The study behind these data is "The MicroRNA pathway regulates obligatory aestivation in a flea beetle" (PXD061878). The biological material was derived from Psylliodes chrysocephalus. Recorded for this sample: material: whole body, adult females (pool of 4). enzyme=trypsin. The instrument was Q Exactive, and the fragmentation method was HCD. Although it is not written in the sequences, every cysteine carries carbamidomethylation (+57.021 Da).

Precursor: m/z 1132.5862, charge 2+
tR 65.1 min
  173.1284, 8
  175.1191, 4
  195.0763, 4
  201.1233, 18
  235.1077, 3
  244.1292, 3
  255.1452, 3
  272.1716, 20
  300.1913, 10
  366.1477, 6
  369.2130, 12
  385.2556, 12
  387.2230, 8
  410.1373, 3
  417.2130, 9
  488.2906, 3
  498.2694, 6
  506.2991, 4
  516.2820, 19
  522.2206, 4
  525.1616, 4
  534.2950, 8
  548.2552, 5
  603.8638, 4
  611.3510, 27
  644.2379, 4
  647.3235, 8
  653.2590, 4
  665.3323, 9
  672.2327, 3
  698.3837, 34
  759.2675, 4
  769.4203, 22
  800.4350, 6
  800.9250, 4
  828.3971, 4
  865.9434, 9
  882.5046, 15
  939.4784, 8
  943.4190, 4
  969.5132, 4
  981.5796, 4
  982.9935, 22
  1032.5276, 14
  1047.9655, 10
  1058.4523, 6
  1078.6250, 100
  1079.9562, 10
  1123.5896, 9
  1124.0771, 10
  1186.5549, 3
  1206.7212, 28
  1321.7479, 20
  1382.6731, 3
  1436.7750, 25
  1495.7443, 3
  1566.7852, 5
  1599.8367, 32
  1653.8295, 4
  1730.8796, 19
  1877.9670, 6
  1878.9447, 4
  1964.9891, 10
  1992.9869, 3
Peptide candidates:
#1 SLVSFMYDDKPVLASPEIPR	near certain, 99%
Modified residues: none
Elemental formula: C103H162N24O31S
Calculated monoisotopic mass: 2263.1559 Da
Precursor error: +0.9 ppm
Intensity explained: 88%
Backbone bonds with an ion: 17 of 19
Species: Psylliodes chrysocephalus
Residues the ladder does not order: S1-L2, P16-E17
Labelled peaks: y1 175.12, y2 272.17, y3 385.26, y5 611.35, y6 698.38, y7 769.42, y8 882.50, y9 981.58, y10 1078.63, y11 1206.72, y11++ 603.86, y12 1321.75, y13 1436.78, y14 1599.84, y15 1730.88, y15++ 865.94, y16++ 939.48, y17 1964.99, y17++ 982.99, y18++ 1032.53, b2 201.12, b3 300.19, b4 387.22, b5 534.30, b6 665.33, b7 828.40, b8 943.42, b9 1058.45, b10 1186.55, b12 1382.67, b13 1495.74, b14 1566.79, b15 1653.83, b18 1992.99, y2-NH3 255.15, b4-H2O 369.21, b5-H2O 516.28, b6-H2O 647.32, a2 173.13, a5 506.30, parent-H2O++ 1123.59, parent-NH3++ 1124.08, int SF 235.11, int DK 244.13, int SFM 366.15, int MYD 410.14, int YDDK 522.22, int MYDD 525.16